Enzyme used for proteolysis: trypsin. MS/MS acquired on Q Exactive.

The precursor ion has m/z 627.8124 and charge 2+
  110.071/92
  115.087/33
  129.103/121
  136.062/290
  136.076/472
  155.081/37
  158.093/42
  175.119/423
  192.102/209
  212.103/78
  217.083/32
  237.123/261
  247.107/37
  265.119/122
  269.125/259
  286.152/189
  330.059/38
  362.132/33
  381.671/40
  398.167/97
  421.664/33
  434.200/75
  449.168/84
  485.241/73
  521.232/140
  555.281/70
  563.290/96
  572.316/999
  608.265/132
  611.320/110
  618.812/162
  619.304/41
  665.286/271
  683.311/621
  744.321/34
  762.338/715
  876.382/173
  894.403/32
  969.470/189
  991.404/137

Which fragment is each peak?
155.081 [PG internal]; 158.093 [y1-NH3]; 175.119 [y1]; 212.103 [PN internal]; 269.125 [b2-NH3]; 286.152 [b2]; 398.167 [PGQD internal]; 485.241 [y9²⁺]; 555.281 [y5-NH3]; 563.290 [y10²⁺]; 572.316 [y5]; 618.812 [parent-H2O²⁺]; 619.304 [parent-NH3²⁺]; 683.311 [b6]; 894.403 [b8]; 969.470 [y9]

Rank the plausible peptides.
#1 ERPGQDPNVSR, almost certain

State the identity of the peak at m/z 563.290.
The ion observed at m/z 563.290 is y10²⁺. It represents the last 10 residues (RPGQDPNVSR), charge 2+.

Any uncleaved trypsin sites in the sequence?
None present.

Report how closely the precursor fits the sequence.
Calculation gives m/z 627.8129, hence an error of -0.8 ppm.